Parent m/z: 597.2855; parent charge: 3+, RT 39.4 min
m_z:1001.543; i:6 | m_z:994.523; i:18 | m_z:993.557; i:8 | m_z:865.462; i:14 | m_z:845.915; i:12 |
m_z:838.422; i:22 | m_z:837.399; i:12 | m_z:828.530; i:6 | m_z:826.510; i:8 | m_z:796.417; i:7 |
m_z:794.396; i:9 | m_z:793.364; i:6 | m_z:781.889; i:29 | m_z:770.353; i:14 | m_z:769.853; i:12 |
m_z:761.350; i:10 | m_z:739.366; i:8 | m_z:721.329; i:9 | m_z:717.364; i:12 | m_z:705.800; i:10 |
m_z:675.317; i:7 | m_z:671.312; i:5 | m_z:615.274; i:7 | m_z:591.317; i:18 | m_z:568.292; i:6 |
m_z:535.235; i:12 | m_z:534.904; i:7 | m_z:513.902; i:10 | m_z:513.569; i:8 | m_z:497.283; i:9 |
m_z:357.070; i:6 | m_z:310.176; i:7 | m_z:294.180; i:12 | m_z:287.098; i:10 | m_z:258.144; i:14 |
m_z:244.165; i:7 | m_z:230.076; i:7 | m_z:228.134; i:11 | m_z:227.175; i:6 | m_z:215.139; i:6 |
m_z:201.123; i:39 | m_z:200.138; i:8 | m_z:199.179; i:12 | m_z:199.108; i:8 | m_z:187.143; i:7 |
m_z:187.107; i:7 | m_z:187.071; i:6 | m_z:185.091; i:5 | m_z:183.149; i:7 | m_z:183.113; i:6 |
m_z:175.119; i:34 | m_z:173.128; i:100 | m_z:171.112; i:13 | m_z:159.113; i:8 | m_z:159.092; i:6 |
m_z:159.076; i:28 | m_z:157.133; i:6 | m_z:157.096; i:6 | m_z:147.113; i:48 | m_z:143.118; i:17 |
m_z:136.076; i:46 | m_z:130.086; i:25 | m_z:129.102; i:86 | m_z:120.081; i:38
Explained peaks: 173.13 is a2, 129.10 is y1-H2O, 147.11 is y1, 136.08 is immonium Y, 201.12 is b2, 120.08 is immonium F, 130.09 is y1-NH3, 591.32 is y5, 258.14 is b3, 200.14 is y2-H2O, 793.36 is y7, 183.11 is y3 2+
Candidate: LSGDYNPLHSDPEFAK (90%)
Cleavages seen: 6 of 15; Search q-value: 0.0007; Neutral mass: 1788.835 Da; Residues the ladder does not order: L1-S2, D4-H9, S10-D11, P12-E13, F14-A15

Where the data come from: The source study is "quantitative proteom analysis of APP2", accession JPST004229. The sample was obtained from Arabidopsis thaliana. Digested with trypsin. The mass spectrometer used was Orbitrap Exploris 480, with HCD as the fragmentation method.